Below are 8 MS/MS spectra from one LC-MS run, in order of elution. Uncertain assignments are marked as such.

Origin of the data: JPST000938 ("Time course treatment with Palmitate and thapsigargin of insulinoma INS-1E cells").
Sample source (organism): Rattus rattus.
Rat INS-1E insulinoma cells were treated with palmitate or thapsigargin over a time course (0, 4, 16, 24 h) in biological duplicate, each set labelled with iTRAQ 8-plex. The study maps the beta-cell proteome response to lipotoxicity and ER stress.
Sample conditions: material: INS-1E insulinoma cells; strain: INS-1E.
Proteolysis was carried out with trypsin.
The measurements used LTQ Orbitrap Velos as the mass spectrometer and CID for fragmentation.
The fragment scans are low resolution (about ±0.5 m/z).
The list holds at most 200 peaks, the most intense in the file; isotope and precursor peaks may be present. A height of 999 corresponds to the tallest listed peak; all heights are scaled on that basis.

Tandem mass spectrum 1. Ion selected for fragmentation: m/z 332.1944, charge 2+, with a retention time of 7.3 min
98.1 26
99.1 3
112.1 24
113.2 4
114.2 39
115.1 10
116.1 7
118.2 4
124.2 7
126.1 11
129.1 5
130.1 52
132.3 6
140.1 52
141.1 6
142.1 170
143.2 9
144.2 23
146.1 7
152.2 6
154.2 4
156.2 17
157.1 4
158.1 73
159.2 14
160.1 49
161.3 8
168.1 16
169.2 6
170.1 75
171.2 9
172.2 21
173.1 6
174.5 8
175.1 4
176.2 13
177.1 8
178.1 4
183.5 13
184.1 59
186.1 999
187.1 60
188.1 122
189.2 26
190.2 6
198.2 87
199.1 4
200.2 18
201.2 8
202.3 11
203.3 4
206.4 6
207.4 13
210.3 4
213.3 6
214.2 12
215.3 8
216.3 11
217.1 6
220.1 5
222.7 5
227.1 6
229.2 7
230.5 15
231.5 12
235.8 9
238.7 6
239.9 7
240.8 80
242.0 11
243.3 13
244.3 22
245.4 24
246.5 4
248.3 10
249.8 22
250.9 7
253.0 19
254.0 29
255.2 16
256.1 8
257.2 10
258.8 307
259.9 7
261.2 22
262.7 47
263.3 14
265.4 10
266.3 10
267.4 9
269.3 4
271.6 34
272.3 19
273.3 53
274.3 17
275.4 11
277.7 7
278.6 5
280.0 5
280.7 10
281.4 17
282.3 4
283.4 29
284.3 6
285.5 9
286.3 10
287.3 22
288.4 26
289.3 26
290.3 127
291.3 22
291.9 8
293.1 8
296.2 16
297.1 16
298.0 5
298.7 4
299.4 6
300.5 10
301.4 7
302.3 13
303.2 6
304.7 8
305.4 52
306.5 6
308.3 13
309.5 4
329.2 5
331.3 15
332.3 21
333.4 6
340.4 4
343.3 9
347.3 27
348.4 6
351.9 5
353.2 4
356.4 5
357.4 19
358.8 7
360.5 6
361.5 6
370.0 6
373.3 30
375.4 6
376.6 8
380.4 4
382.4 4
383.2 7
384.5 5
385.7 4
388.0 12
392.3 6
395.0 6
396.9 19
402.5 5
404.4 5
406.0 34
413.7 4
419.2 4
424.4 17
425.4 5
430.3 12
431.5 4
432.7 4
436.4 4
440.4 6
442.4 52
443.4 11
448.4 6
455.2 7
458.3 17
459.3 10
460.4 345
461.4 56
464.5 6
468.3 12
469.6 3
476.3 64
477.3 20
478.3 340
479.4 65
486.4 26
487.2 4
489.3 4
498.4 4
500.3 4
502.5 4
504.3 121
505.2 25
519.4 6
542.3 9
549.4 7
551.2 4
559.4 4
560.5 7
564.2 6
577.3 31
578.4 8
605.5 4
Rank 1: unassigned

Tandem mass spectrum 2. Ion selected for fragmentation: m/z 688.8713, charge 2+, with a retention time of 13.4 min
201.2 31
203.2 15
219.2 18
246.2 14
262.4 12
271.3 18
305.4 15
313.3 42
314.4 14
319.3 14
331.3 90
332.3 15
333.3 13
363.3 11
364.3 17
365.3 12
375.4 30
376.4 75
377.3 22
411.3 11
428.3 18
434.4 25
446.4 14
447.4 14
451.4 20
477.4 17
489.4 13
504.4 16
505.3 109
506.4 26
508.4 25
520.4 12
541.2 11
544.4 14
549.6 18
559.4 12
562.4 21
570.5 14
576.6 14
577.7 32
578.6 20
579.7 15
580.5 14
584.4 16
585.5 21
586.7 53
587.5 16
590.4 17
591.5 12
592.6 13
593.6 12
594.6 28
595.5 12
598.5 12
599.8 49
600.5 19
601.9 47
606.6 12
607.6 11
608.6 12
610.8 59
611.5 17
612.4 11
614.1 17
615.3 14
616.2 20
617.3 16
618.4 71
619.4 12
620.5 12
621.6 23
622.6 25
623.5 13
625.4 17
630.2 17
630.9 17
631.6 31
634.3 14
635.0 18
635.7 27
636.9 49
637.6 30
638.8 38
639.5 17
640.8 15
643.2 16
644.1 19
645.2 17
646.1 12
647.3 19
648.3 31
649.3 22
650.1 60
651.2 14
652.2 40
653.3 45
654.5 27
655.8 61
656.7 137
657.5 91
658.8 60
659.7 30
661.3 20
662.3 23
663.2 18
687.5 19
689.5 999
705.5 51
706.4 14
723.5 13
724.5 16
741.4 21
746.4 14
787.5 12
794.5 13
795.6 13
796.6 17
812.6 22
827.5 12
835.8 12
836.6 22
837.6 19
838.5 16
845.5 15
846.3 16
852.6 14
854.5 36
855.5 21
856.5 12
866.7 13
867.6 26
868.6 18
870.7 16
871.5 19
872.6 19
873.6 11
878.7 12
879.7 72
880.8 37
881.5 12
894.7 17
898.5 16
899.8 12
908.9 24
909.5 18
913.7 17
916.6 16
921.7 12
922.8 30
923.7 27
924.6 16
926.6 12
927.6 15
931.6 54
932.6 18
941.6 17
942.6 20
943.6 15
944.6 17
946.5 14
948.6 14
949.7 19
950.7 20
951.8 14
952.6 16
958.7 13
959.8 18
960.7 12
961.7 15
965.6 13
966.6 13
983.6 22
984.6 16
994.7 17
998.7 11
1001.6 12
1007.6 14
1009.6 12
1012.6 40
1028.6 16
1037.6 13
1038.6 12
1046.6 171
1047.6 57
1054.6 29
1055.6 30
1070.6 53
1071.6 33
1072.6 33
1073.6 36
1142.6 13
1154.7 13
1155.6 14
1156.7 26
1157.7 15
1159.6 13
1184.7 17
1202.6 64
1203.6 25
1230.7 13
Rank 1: (itraq8)-AELSPEDRR
Est. probability: 70%
Other contenders: none found
What each peak is:
m/z 313.3: y_2-H2O
m/z 331.3: y_2
m/z 376.4: b_1
m/z 377.3: b_1 iso1
m/z 446.4: y_3
m/z 477.4: a_2
m/z 505.3: b_2
m/z 506.4: b_2 iso1
m/z 590.4: a_3
m/z 600.5: b_3-H2O
m/z 618.4: b_3
m/z 619.4: b_3 iso1
m/z 705.5: b_4
m/z 706.4: b_4 iso1
m/z 931.6: b_6
m/z 932.6: b_6 iso1
m/z 1001.6: y_8
m/z 1028.6: b_7-H2O
m/z 1046.6: b_7
m/z 1047.6: b_7 iso1
m/z 1184.7: b_8-H2O
m/z 1202.6: b_8
m/z 1203.6: b_8 iso1

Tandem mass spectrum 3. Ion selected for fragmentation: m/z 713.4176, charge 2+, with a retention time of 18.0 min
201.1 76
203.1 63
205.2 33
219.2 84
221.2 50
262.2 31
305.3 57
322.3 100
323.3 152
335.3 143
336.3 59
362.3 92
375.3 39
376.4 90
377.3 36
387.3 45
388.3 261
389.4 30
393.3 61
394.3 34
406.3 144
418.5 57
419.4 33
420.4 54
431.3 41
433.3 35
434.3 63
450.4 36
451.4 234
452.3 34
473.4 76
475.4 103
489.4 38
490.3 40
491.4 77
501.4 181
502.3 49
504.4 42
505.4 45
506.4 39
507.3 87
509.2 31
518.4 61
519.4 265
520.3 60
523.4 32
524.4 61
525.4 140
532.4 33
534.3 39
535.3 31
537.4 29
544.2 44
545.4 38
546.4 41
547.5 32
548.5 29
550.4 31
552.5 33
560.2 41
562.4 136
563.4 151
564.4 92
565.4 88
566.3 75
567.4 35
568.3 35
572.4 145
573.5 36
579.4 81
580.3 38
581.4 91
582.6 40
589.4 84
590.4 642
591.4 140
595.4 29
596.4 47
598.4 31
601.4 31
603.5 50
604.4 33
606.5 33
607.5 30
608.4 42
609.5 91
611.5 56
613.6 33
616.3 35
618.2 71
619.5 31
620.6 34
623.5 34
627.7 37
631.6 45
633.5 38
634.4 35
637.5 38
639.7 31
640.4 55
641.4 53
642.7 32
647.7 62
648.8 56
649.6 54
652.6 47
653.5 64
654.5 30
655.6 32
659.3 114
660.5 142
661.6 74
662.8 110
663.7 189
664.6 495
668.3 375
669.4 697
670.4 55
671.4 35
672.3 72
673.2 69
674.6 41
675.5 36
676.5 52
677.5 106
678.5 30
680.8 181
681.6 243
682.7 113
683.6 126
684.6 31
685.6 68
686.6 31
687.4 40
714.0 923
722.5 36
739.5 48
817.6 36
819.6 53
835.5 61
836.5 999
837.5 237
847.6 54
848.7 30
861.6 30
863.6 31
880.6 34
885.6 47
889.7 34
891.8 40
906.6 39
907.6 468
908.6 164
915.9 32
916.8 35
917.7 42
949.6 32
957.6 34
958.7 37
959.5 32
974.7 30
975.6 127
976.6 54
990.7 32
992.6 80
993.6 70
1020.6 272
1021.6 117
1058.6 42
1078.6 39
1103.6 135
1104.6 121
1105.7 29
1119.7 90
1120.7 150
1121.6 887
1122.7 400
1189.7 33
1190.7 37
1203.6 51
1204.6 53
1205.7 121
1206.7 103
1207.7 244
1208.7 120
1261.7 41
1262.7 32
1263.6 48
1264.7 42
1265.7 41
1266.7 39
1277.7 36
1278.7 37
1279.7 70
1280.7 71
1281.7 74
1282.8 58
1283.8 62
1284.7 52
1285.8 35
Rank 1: (itraq8)-TIAPC(cam)QK(itraq8)
Est. probability: 90%
Other contenders: none found
Elemental formula: C48[13C]14H108N16[15N]2O17S
Intensity explained: 30%
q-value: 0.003
What each peak is:
m/z 406.3: b_1
m/z 451.4: y_1
m/z 452.3: y_1 iso1
m/z 491.4: a_2
m/z 501.4: b_2-H2O
m/z 502.3: b_2-H2O iso1
m/z 519.4: b_2
m/z 520.3: b_2 iso1
m/z 562.4: a_3 or y_2-NH3
m/z 572.4: b_3-H2O
m/z 573.5: b_3-H2O iso1
m/z 579.4: y_2
m/z 580.3: y_2 iso1
m/z 590.4: b_3
m/z 591.4: b_3 iso1
m/z 669.4: b_4-H2O
m/z 670.4: b_4-H2O iso1
m/z 739.5: y_3
m/z 836.5: y_4
m/z 837.5: y_4 iso1
m/z 847.6: b_5
m/z 848.7: b_5 iso1
m/z 907.6: y_5
m/z 908.6: y_5 iso1
m/z 957.6: b_6-H2O
m/z 975.6: b_6
m/z 976.6: b_6 iso1
m/z 1020.6: y_6
m/z 1021.6: y_6 iso1

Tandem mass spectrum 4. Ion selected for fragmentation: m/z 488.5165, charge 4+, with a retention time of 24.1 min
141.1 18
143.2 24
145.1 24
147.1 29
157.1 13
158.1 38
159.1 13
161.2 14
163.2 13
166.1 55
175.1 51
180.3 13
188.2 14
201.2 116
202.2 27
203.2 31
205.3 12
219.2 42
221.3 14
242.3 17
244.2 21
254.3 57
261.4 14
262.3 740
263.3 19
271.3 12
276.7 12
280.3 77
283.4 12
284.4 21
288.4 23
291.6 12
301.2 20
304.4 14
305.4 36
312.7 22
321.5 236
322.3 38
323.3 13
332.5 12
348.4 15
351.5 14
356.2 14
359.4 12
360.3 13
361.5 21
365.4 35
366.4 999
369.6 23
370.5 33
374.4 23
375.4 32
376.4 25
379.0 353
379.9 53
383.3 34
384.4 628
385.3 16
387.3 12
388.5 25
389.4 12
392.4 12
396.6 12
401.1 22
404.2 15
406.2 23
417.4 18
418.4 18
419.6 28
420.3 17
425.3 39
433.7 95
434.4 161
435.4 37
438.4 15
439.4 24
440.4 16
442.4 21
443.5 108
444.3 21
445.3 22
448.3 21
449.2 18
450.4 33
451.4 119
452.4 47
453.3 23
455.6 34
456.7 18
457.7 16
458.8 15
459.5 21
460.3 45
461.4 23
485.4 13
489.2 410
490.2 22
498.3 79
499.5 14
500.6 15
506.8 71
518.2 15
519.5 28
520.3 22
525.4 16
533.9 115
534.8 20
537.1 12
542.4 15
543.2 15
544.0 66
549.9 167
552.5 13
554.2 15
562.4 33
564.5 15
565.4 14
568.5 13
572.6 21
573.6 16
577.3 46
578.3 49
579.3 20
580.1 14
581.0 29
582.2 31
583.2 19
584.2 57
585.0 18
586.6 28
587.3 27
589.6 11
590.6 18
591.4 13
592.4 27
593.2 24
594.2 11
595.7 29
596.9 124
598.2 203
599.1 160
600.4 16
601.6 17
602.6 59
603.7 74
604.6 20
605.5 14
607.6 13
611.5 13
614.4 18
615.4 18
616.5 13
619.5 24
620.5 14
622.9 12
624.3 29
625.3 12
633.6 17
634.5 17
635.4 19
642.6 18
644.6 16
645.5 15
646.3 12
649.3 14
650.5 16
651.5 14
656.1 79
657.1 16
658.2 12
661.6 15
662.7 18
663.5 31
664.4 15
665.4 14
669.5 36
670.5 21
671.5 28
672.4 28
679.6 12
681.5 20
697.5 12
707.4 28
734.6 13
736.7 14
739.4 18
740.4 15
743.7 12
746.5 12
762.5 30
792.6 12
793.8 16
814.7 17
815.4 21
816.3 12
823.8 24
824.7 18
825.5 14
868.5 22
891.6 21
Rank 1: none found

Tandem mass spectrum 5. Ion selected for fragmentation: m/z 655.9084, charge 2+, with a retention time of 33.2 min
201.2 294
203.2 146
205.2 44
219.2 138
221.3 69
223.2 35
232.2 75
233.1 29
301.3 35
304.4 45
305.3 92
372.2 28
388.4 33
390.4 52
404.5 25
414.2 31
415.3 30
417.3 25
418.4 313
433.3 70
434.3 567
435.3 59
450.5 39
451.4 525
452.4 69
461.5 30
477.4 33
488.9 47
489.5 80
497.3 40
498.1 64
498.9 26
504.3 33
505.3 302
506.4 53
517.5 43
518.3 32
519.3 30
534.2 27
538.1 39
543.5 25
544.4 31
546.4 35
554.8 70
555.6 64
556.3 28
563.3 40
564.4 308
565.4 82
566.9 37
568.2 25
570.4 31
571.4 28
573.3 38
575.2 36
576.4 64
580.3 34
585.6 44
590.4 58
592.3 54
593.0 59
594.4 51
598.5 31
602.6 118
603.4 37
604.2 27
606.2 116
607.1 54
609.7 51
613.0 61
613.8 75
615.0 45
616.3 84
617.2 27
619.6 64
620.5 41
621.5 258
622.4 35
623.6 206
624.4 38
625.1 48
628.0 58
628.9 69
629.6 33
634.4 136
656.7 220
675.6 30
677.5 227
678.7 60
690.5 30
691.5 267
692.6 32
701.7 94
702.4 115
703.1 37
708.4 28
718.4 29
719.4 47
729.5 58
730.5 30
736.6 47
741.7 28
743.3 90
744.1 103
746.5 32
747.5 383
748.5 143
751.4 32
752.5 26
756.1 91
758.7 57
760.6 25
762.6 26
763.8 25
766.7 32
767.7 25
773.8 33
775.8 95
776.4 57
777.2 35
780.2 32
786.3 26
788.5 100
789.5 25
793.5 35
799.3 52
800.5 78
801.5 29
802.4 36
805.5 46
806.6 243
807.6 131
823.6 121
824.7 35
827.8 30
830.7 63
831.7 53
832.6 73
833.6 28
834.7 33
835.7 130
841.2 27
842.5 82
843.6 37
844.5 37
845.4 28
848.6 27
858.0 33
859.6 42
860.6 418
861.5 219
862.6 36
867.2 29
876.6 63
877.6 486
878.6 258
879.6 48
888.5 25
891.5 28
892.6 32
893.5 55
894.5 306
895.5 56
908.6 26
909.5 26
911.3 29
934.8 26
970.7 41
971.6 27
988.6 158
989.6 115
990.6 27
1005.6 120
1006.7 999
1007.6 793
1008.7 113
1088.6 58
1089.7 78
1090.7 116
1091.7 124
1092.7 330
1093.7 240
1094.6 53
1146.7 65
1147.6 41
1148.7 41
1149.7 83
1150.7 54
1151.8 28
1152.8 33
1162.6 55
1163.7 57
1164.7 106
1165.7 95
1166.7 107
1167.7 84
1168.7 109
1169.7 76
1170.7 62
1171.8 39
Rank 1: unassigned

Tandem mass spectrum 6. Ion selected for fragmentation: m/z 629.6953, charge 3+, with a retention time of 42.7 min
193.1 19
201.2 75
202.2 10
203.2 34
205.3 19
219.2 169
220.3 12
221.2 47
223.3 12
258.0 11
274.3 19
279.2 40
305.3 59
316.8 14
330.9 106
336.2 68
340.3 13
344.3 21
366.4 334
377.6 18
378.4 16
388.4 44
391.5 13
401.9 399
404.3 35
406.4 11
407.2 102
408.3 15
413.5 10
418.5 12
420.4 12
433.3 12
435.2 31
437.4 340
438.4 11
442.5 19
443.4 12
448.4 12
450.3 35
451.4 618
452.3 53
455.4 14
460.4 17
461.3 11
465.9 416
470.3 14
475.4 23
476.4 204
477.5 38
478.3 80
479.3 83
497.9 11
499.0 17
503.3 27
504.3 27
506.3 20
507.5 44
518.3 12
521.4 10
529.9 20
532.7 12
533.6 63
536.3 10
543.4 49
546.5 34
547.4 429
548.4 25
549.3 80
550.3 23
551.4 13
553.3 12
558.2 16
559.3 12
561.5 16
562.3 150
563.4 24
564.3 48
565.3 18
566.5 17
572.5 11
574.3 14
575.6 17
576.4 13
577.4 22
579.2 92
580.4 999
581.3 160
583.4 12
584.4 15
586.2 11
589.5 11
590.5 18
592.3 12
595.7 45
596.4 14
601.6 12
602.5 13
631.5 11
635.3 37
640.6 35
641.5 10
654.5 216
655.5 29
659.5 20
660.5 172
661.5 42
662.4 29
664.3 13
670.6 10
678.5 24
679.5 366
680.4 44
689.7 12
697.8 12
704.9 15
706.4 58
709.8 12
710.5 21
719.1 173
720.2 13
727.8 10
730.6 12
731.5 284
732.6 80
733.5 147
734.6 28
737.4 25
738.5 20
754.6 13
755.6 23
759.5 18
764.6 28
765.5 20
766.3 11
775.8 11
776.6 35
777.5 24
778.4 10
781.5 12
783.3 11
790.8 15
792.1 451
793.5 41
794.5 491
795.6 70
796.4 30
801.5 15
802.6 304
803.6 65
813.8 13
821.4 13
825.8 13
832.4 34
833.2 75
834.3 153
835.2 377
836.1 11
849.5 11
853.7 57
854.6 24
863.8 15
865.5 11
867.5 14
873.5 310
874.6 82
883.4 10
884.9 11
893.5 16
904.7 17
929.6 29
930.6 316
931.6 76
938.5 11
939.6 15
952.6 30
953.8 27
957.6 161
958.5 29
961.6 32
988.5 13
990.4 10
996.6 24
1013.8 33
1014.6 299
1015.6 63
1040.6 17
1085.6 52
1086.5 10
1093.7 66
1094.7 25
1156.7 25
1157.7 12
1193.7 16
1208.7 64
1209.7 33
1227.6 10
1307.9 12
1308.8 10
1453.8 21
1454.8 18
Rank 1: (itraq8)-ALLEEAYDNLK(itraq8)
Est. probability: 50%
Other contenders: (itraq8)-ALLEAEYDNLK(itraq8) 20%; (itraq8)-FEK(itraq8)MYEK(itraq8) 10%
What each peak is (top candidate):
m/z 366.4: b_4^2+
m/z 451.4: y_1
m/z 452.3: y_1 iso1
m/z 547.4: y_2-NH3 or b_7^2+
m/z 564.3: y_2
m/z 565.3: y_2 iso1
m/z 579.2: y_7^2+
m/z 660.5: y_3-H2O
m/z 678.5: y_3
m/z 719.1: b_10^2+
m/z 731.5: b_4
m/z 732.6: b_4 iso1
m/z 793.5: y_4
m/z 1156.7: y_7
m/z 1157.7: y_7 iso1

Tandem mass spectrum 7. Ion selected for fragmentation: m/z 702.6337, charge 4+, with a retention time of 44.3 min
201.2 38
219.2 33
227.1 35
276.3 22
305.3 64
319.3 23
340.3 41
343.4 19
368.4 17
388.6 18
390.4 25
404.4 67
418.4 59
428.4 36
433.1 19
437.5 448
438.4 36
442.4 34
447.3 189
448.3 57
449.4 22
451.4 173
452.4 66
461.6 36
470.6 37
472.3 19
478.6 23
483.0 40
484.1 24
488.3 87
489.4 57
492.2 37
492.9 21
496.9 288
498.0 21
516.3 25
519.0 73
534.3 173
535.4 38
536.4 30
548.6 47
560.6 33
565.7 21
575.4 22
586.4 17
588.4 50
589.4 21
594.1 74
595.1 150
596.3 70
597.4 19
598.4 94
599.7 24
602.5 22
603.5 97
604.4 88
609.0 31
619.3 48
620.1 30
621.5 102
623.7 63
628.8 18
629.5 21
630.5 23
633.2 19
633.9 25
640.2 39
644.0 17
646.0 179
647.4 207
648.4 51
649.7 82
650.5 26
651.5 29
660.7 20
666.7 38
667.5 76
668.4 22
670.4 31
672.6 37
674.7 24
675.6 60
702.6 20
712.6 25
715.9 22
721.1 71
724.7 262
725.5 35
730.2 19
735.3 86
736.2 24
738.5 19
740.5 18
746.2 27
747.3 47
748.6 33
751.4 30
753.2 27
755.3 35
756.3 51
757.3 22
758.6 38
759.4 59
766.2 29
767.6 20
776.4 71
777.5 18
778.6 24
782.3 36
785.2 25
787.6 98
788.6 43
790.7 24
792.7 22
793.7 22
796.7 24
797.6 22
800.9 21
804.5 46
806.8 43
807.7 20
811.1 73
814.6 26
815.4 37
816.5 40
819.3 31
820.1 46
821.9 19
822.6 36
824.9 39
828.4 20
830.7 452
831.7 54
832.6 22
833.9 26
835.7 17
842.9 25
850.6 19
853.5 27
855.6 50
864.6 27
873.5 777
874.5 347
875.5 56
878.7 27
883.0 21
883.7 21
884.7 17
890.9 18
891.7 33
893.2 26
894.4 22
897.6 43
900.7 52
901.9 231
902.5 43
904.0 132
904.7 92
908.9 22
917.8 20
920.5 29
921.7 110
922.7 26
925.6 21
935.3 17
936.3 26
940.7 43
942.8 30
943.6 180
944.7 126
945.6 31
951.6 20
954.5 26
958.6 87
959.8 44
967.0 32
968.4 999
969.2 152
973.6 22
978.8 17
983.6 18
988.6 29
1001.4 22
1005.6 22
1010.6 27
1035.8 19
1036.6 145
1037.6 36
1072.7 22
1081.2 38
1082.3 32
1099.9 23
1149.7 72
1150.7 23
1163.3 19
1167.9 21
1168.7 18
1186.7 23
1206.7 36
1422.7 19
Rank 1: (itraq8)-VGVK(itraq8)PVGSDPDFQPELSGAGSR
Est. probability: 99%
Other contenders: none found
Elemental formula: C109[13C]14H199N33[15N]2O39
Intensity explained: 39%
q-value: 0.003
What each peak is:
m/z 404.4: b_1
m/z 437.5: y_9^2+
m/z 447.3: y_5
m/z 448.3: y_5 iso1
m/z 496.9: b_4^2+
m/z 534.3: y_6
m/z 535.4: y_6 iso1
m/z 595.1: b_6^2+
m/z 647.4: y_7
m/z 648.4: y_7 iso1
m/z 724.7: b_9^2+
m/z 776.4: y_8
m/z 777.5: y_8 iso1
m/z 830.7: b_11^2+
m/z 873.5: y_9
m/z 874.5: y_9 iso1
m/z 904.0: b_12^2+
m/z 968.4: b_13^2+

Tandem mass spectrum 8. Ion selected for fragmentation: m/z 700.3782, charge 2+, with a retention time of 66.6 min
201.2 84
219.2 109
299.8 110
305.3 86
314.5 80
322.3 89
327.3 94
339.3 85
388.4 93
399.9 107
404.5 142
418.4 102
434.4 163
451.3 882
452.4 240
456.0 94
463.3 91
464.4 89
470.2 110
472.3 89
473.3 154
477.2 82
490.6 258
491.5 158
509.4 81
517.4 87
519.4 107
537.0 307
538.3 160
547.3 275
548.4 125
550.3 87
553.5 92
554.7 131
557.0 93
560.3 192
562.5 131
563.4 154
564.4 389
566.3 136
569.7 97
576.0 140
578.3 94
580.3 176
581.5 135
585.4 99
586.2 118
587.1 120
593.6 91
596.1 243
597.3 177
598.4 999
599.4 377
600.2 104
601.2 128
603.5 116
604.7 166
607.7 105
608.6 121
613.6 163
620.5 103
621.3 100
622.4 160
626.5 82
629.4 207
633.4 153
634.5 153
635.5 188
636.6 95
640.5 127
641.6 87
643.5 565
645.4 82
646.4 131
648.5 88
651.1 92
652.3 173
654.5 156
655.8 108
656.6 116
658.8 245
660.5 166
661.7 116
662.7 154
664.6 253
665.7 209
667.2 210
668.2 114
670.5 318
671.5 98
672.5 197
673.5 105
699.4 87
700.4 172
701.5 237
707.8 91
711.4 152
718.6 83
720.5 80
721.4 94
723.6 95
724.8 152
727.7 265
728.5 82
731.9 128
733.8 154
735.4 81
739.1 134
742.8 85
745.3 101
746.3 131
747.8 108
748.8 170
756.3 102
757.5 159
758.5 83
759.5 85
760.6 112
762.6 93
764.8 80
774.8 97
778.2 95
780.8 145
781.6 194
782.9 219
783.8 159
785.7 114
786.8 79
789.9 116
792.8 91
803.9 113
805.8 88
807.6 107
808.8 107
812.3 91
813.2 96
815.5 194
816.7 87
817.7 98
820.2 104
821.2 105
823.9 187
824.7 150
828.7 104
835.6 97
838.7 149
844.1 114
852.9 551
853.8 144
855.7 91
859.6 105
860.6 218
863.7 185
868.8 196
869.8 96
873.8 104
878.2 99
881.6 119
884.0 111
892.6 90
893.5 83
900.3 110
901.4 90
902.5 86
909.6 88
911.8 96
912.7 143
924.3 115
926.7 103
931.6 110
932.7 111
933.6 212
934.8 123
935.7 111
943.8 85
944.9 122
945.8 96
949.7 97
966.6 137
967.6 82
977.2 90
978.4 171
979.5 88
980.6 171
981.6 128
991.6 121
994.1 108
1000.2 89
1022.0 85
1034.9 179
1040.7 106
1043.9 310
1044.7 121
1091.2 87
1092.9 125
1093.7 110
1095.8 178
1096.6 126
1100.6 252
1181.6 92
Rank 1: no peptide assigned